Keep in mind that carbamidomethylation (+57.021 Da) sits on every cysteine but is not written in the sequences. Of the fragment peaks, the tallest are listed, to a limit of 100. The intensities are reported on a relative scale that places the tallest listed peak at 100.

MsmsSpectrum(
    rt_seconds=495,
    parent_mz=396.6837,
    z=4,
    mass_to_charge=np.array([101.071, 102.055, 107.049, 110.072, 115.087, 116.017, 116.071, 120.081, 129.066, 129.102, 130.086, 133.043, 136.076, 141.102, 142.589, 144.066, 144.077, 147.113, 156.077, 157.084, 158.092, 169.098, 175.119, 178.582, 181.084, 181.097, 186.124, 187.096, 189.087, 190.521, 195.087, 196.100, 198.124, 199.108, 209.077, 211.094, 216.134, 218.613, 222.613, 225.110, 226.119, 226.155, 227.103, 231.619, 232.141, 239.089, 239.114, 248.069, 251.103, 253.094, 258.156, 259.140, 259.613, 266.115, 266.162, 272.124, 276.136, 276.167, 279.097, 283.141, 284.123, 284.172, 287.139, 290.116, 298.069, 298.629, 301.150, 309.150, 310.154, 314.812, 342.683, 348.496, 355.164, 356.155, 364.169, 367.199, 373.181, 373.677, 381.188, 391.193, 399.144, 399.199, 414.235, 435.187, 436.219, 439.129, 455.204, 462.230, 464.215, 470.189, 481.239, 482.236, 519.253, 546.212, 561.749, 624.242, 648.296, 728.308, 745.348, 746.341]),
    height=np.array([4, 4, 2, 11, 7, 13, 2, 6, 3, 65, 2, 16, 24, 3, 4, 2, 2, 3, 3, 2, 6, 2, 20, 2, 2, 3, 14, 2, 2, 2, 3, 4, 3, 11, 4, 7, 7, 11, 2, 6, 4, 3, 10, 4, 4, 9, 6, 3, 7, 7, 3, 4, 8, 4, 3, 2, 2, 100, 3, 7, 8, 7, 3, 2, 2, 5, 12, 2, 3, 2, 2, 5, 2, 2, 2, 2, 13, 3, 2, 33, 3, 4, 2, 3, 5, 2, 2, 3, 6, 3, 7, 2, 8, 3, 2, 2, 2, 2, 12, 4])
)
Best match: GKDYCSKPEGADTR
How sure: 99%
Lower-ranked matches: none found
PTMs: only the fixed ones
Mass error: +0.7 ppm
Explained intensity: 56%
Bond coverage: 11 of 13
Order taken from the database: G1-K2, S6-K7
Assigned peaks: 175.12 [y1], 276.17 [y2], 391.19 [y3], 196.10 [y3^2+], 462.23 [y4], 231.62 [y4^2+], 519.25 [y5], 648.30 [y6], 745.35 [y7], 373.18 [y7^2+], 186.12 [b2], 301.15 [b3], 464.22 [b4], 624.24 [b5], 561.75 [b10^2+], 158.09 [y1-17], 258.16 [y2-18], 259.14 [y2-17], 187.10 [y3-18^2+], 222.61 [y4-18^2+], 364.17 [y7-18^2+], 169.10 [b2-17], 283.14 [b3-18], 284.12 [b3-17], 436.22 [a4], 101.07 [internal GA-28], 129.07 [internal GA], 198.12 [internal SK-18], 199.11 [internal PE-28], 216.13 [internal SK], 226.16 [internal KP], 227.10 [internal PE], 248.07 [internal CS], 251.10 [internal DY-28], 279.10 [internal DY], 355.16 [internal PEGA], 439.13 [internal DYC], 470.19 [internal PEGAD], 102.06 [immonium E], 133.04 [immonium C(cam)], 136.08 [immonium Y]

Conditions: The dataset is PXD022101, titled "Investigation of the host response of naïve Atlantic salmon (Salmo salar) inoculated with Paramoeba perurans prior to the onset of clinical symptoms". Sample: Salmo salar. The sample: material: blood serum. enzyme=trypsin. The instrument in this experiment was Q Exactive; ions were fragmented by HCD.